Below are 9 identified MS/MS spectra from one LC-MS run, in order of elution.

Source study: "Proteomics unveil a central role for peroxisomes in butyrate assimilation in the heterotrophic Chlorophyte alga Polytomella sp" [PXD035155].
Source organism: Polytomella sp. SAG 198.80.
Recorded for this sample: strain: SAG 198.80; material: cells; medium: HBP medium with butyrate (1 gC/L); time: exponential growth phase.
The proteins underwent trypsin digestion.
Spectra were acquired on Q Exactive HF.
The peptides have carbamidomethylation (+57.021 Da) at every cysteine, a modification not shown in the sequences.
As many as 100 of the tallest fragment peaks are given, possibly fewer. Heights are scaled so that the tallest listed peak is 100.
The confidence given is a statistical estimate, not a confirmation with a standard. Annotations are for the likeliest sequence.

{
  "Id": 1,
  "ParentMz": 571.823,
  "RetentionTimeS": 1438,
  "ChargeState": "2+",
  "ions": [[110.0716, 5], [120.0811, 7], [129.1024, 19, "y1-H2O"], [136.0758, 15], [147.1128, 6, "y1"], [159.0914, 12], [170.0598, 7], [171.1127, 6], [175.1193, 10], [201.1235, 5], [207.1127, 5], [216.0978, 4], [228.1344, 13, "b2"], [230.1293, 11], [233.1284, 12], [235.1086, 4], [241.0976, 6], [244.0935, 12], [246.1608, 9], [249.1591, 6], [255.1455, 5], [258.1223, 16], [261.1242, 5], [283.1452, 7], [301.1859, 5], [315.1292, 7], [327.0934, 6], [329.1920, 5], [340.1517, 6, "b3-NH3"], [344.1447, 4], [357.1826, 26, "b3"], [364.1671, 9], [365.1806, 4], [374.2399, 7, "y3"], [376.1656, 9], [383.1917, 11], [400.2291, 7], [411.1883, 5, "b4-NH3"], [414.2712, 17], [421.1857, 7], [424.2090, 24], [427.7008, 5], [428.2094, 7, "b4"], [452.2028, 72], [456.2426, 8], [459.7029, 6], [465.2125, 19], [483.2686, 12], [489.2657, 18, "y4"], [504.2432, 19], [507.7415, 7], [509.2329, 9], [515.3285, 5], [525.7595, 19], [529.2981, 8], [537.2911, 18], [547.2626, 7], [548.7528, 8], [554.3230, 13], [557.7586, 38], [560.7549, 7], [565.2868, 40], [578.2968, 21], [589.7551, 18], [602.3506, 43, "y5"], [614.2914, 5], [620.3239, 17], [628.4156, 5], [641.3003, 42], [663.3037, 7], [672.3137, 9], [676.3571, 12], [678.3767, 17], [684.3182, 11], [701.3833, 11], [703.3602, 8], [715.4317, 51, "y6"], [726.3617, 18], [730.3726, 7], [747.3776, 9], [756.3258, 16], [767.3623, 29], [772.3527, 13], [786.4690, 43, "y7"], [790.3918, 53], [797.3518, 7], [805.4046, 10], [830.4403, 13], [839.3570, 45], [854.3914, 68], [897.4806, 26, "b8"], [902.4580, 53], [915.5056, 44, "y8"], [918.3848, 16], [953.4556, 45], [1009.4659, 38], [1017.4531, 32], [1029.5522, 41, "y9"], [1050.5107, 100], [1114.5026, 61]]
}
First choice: INEALLDQVK [0.99]
Mods: none
Theoretical neutral mass: 1141.6343 Da
Intensity explained: 20%
Order not shown by the fragments: none

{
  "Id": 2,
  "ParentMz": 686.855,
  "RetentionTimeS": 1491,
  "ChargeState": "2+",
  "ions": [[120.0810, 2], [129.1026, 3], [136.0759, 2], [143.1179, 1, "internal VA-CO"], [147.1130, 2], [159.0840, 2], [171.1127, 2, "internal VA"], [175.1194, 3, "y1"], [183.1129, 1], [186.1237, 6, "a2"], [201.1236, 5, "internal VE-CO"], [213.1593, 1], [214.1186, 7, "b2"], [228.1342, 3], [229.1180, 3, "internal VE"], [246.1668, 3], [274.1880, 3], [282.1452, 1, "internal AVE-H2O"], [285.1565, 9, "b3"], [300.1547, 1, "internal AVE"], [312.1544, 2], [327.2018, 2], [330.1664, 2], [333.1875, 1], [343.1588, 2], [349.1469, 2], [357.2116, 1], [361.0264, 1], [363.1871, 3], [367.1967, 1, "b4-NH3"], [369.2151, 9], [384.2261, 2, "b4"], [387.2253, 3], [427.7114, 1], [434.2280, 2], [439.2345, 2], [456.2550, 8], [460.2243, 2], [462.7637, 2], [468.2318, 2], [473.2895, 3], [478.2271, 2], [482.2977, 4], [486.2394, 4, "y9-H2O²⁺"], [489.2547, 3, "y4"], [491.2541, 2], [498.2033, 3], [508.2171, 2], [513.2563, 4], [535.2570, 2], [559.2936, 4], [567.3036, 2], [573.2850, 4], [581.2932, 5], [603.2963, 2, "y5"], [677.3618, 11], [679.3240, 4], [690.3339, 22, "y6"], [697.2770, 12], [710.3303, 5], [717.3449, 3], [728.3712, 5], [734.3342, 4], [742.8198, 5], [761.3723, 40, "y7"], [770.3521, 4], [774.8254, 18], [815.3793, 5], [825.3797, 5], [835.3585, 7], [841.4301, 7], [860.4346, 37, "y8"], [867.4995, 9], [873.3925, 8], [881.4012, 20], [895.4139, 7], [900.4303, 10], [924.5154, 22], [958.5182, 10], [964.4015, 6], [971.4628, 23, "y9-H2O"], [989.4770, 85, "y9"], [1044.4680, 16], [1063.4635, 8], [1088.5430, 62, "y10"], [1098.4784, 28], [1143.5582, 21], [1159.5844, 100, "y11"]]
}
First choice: NVAVEVASNGWAR [0.99]
Mods: none
Theoretical neutral mass: 1371.6895 Da
Intensity explained: 53%
Order not shown by the fragments: N1-V2, G10-A12

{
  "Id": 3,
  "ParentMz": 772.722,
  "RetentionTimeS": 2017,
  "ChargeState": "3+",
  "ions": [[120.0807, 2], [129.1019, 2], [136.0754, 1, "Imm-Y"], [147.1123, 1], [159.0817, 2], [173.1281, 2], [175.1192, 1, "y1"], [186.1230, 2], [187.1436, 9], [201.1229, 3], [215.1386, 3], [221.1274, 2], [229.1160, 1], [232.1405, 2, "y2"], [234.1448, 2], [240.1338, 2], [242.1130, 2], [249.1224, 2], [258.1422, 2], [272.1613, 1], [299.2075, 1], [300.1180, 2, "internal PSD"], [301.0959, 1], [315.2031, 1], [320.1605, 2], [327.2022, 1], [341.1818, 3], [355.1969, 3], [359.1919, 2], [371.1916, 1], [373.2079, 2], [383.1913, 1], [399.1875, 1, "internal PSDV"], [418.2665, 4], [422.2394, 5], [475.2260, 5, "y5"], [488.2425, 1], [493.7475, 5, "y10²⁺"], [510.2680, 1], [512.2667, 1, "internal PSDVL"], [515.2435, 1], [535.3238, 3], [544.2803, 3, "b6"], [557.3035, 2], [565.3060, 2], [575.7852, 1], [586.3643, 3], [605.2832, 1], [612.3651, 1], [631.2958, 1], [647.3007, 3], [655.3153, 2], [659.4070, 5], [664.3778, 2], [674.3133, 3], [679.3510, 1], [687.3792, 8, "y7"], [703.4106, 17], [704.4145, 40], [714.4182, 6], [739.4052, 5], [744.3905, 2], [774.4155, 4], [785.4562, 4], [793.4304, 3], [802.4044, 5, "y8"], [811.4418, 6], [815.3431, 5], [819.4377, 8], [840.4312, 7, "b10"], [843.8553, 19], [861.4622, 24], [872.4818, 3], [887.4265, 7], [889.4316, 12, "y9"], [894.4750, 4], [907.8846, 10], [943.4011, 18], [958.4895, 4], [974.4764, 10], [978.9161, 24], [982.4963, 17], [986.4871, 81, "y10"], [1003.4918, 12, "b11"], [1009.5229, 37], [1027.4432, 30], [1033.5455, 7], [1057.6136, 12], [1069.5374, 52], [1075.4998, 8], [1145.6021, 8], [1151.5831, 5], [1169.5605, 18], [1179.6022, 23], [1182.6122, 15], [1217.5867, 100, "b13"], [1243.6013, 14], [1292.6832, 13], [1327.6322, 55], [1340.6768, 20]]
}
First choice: AATSGRPGAAYVDIPSDVLGADGR [0.90]
Mods: none
Theoretical neutral mass: 2315.1506 Da
Intensity explained: 27%
Order not shown by the fragments: A1-R6, P7-A10, V12-D13, V18-L19, G20-D22

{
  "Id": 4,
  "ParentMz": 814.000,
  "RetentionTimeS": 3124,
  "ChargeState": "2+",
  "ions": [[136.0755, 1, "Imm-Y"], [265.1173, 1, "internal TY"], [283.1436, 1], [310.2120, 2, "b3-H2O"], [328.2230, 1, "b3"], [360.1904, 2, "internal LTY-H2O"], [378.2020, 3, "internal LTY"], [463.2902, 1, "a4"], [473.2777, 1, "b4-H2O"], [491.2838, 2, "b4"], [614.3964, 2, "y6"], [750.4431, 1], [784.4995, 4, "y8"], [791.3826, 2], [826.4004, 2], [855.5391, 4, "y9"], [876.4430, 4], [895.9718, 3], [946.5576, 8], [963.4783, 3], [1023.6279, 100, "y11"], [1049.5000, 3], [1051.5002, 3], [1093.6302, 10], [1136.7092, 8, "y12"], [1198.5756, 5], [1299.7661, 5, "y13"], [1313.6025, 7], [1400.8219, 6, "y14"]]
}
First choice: ILTYLPAAGLGVAIVR [0.90]
Mods: none
Theoretical neutral mass: 1625.9869 Da
Intensity explained: 74%
Order not shown by the fragments: P6-A7, G9-L10, G11-R16

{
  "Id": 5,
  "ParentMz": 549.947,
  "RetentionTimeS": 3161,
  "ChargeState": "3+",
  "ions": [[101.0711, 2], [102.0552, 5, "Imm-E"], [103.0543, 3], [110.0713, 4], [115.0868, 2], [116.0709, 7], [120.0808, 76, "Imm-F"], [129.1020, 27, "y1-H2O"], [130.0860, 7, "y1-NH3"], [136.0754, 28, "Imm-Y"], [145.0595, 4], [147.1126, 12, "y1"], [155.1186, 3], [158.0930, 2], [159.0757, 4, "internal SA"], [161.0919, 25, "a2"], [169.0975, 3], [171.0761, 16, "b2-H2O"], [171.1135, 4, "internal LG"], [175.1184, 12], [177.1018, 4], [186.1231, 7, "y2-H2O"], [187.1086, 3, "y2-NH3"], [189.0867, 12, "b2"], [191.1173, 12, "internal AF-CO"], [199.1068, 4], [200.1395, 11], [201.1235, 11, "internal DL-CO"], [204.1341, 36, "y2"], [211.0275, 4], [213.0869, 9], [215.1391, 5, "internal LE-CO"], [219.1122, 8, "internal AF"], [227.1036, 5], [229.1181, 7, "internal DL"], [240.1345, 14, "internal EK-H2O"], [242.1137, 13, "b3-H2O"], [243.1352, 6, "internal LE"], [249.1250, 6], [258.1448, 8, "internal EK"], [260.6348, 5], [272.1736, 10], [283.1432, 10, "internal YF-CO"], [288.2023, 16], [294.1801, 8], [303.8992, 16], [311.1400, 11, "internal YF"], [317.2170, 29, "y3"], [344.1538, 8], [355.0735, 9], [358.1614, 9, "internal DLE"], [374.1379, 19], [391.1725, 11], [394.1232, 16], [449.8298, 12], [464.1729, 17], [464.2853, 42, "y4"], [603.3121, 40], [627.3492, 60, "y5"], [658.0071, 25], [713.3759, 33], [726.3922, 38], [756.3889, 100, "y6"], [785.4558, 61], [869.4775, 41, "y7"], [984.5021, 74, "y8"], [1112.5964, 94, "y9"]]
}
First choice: TSAFEKDLEYFLGK [0.99]
Mods: none
Theoretical neutral mass: 1646.8192 Da
Intensity explained: 66%
Order not shown by the fragments: T1-S2, A3-E5

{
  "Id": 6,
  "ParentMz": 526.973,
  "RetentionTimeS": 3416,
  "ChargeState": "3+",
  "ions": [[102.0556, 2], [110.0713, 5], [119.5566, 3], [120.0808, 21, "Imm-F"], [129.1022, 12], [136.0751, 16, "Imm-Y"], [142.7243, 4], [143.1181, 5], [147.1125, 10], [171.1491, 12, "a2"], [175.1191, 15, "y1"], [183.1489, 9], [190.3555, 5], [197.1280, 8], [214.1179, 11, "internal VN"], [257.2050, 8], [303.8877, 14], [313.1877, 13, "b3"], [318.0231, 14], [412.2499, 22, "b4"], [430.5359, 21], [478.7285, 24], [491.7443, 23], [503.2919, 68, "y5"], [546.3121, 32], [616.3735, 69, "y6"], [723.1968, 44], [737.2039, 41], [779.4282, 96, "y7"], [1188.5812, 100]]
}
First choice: VVNVLFQYLGTAVR [0.90]
Mods: none
Theoretical neutral mass: 1577.8930 Da
Intensity explained: 47%
Order not shown by the fragments: V1-N3, L5-Q7, G10-V13

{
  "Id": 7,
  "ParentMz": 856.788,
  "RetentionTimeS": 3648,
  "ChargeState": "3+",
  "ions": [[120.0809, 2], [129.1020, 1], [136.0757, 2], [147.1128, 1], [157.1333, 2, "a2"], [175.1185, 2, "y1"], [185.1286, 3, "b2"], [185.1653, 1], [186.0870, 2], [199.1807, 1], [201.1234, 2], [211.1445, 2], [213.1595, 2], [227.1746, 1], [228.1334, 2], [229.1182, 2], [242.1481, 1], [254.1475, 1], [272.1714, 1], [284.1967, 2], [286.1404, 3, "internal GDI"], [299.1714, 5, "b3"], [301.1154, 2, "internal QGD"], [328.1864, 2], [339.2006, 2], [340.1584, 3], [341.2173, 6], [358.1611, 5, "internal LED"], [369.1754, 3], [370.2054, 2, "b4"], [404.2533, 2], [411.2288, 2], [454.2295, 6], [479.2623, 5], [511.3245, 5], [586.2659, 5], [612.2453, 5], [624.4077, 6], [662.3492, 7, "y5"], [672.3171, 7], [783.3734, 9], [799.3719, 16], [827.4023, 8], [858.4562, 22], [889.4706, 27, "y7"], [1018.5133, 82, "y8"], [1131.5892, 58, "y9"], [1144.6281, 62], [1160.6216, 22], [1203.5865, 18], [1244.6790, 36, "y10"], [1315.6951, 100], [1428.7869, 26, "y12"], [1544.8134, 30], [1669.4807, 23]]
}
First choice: LANAQGDILEDIALIENLEETKR [0.90]
Mods: none
Theoretical neutral mass: 2567.3443 Da
Intensity explained: 40%
Order not shown by the fragments: L1-A2, Q5-D11, I12-A13, N17-L18, E19-K22

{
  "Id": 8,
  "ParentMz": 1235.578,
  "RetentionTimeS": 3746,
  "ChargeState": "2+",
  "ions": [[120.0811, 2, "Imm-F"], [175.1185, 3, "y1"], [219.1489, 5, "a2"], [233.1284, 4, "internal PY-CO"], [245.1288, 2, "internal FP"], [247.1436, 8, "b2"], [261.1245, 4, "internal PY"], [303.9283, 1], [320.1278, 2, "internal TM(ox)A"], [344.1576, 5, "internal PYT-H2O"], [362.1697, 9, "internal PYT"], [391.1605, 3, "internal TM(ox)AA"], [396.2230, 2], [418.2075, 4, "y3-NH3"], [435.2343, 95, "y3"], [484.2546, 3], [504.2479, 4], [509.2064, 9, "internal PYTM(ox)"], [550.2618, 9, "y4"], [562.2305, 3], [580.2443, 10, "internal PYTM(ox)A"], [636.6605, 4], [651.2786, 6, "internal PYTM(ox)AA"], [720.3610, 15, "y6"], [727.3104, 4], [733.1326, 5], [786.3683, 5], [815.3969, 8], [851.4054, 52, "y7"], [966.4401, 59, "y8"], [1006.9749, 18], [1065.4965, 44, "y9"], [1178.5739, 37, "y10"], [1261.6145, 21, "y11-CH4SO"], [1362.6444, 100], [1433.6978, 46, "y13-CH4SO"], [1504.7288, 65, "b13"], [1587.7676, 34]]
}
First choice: VFFPYTM(ox)AATM(ox)LVDMGIDPYR [0.90]
Mods: oxidation on M7 and oxidation on M11
Theoretical neutral mass: 2469.1419 Da
Intensity explained: 73%
Order not shown by the fragments: V1-F2, F3-M11, G16-I17, P19-Y20

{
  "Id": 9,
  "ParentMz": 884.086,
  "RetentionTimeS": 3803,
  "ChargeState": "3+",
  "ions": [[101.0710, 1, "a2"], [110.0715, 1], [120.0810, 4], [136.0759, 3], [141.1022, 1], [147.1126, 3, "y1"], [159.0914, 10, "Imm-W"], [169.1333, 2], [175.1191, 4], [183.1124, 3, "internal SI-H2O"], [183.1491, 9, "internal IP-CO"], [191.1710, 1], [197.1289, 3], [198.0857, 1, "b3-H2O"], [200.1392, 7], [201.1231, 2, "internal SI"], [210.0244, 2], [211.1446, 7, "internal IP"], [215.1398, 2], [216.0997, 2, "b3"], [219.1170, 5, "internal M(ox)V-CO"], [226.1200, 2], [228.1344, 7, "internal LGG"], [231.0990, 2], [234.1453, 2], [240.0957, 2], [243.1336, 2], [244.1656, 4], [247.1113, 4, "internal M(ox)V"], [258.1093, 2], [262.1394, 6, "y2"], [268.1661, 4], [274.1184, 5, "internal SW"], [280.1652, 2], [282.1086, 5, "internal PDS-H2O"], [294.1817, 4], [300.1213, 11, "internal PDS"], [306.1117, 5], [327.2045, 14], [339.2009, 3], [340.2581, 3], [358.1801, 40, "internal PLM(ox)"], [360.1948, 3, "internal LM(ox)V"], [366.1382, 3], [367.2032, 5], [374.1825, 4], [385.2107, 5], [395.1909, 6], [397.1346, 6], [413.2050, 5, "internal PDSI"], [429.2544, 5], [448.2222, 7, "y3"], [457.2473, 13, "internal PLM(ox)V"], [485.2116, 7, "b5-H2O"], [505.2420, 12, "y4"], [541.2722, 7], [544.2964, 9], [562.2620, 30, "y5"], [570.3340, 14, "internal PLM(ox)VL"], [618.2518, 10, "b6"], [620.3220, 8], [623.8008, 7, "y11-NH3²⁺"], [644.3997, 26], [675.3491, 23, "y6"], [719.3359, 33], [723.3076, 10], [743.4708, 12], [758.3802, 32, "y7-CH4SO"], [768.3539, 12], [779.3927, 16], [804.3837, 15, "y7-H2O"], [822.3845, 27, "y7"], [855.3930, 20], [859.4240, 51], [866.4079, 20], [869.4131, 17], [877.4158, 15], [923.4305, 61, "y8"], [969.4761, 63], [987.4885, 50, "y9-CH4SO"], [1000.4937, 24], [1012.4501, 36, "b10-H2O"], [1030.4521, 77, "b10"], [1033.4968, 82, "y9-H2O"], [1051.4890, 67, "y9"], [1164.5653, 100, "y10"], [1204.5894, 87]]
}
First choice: GASWTDPDSIPLM(ox)VLQTM(ox)LGGWDK [0.99]
Mods: oxidation on M13 and oxidation on M18
Theoretical neutral mass: 2649.2455 Da
Intensity explained: 60%
Order not shown by the fragments: G1-S3, W4-D6, P7-I10, P11-V14